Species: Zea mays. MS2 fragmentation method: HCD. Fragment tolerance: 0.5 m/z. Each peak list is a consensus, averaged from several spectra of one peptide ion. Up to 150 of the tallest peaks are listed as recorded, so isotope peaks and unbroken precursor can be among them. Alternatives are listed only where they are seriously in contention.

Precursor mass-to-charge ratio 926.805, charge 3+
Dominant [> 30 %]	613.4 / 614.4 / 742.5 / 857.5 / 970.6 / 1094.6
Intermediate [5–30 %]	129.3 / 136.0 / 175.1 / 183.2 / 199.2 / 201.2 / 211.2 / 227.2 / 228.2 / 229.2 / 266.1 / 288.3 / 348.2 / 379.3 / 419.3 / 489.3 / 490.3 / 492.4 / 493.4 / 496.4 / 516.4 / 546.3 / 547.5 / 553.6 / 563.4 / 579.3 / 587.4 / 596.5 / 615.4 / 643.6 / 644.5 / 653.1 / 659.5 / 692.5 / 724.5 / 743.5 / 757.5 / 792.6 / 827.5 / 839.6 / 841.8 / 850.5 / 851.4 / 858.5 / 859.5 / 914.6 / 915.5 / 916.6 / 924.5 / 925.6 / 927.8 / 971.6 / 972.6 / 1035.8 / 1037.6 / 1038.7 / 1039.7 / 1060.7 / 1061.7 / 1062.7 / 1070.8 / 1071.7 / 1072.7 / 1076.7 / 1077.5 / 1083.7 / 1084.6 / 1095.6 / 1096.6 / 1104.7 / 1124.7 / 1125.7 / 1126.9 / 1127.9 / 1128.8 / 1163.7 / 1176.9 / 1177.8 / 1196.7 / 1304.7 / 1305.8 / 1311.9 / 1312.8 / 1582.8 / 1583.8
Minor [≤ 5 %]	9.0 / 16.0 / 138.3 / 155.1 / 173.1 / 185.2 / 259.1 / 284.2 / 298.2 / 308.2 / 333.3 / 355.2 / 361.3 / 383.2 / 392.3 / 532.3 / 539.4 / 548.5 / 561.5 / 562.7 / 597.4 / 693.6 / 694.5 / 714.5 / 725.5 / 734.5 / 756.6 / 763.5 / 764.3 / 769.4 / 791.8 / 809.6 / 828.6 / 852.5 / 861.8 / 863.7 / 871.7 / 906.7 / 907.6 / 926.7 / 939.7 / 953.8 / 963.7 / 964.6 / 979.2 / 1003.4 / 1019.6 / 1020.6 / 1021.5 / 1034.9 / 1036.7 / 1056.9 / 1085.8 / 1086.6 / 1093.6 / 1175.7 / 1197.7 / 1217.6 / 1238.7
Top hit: HQLLSDDDLGPLYDLLIDEPPMIR
Certainty: confident, 99%
PTMs: none
Molecular formula: C124H196N30O40S
Share of listed intensity explained: 47%
Backbone bonds with an ion: 20 of 23
Residues whose order the peaks leave open: H1-Q2, P11-L12
Peak assignments:
mz,ion
613.4,y5
1094.6,b10
857.5,y7
970.6,y8
614.4,y5 M+1
742.5,y6
1095.6,b10 M+1
1037.6,b9
596.5,b11(2+) or y5-NH3
1083.7,y9
971.6,y8 M+1
858.5,y7 M+1
1038.7,b9 M+1
924.5,b8
1304.7,b12
743.5,y6 M+1
175.1,y1
1084.6,y9 M+1
1076.7,b10-H2O
1305.8,b12 M+1
1196.7,y10
653.1,b12(2+)
419.3,y3
492.4,b4
1311.9,y11
925.6,b8 M+1
266.1,b2
1582.8,b14
1583.8,b14 M+1
579.3,b5
379.3,b3
516.4,y4
1312.8,y11 M+1
288.3,y2
871.7,y15(2+)
809.6,b7
1197.7,y10 M+1
361.3,b3-H2O
734.5,b13(2+)